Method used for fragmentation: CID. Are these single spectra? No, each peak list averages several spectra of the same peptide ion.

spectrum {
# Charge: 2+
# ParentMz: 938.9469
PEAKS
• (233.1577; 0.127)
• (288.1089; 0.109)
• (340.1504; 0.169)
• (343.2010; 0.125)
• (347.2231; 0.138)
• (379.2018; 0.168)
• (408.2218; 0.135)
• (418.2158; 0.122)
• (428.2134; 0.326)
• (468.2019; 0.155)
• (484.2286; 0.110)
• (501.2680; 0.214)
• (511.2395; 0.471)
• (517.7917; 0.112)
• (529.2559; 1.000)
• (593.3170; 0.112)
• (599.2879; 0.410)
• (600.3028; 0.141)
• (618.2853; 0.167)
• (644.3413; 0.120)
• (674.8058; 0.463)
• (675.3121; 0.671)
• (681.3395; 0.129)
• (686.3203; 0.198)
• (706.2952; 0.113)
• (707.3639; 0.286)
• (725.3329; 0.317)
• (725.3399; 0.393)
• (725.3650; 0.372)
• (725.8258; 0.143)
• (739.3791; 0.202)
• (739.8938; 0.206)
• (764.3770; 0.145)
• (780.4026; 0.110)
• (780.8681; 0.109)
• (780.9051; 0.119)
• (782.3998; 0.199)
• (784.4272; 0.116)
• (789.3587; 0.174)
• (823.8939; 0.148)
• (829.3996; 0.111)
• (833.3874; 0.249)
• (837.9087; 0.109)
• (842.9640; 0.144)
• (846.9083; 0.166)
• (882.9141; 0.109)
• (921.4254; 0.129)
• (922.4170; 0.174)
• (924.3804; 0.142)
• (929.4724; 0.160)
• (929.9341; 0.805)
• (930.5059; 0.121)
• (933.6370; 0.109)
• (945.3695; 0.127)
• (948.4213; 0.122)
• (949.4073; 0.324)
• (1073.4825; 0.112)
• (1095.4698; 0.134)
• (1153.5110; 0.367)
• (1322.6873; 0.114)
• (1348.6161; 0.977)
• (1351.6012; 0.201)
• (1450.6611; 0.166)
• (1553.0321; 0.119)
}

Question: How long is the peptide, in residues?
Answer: Its length is 17 residues.

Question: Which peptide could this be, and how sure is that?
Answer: ADLQTPVGFDAYGFGYR
How sure: 99%
Next best: -

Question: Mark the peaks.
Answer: 428.2134 [b4], 501.2680 [a5], 511.2395 [b5-H2O], 529.2559 [b5], 599.2879 [y5], 674.8058 [y12++], 675.3121 [y12++ isotope], 707.3639 [b7-H2O], 725.3399 [y13++], 725.3650 [b7], 764.3770 [b8-H2O], 780.8681 [y14-NH3++], 782.3998 [b8], 789.3587 [y14++], 833.3874 [y7], 929.4724 [b9], 929.9341 [prec-H2O++], 948.4213 [y8], 1095.4698 [y9], 1348.6161 [y12]

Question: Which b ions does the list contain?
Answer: b4, b5, b7, b8 and b9.